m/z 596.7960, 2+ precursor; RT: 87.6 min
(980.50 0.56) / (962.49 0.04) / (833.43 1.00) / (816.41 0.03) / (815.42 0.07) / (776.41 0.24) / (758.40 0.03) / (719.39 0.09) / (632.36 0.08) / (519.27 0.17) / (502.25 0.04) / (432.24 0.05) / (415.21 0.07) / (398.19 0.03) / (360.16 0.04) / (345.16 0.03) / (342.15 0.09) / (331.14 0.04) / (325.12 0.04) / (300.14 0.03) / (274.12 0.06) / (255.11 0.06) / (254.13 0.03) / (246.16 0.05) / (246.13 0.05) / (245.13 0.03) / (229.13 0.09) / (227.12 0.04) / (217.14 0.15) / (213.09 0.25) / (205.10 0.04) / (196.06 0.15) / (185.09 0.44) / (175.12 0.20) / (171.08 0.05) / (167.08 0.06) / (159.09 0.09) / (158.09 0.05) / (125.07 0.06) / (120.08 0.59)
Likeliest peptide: DPFGGSISWAR
ID confidence: firm
Chemical formula: C54H77N15O16 | Monoisotopic mass: 1191.5673 Da | Precursor mass error: +8.5 ppm | Matched intensity: 89% | Bond coverage: 9 of 10 | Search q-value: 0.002 | Source protein: 3-chloro-4-hydroxyphenylacetate reductive dehalogenase (cprA, P81594) | Location: 122-132 | Taxon: Desulfitobacterium hafniense | Measured neutral mass: 1191.577 Da | Residues whose order the peaks leave open: D1-P2
Ions assigned: 175.12: y1+ | 246.16: y2+ | 432.24: y3+ | 519.27: y4+ | 632.36: y5+ | 719.39: y6+ | 776.41: y7+ | 833.43: y8+ | 980.50: y9+ | 213.09: b2+ | 360.16: b3+ | 158.09: y1-NH3+ | 229.13: y2-NH3+ | 415.21: y3-NH3+ | 502.25: y4-NH3+ | 758.40: y7-H2O+ | 815.42: y8-H2O+ | 816.41: y8-NH3+ | 962.49: y9-H2O+ | 342.15: b3-H2O+ | 185.09: a2+ | 205.10: FG internal | 217.14: PF-CO internal | 245.13: PF internal | 246.13: SW-CO internal | 274.12: SW internal | 345.16: SWA internal | 120.08: immonium F | 159.09: immonium W

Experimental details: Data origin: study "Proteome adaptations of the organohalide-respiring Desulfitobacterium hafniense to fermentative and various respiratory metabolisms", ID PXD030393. The sample was obtained from Desulfitobacterium hafniense DCB-2. Sample conditions: strain: DCB-2; material: cells; extract: OFF-Gel peptide fraction; fraction: 04. The peptides come from proteins digested with trypsin. Mass spectrometer: Orbitrap Fusion Lumos. Fragmentation method: HCD.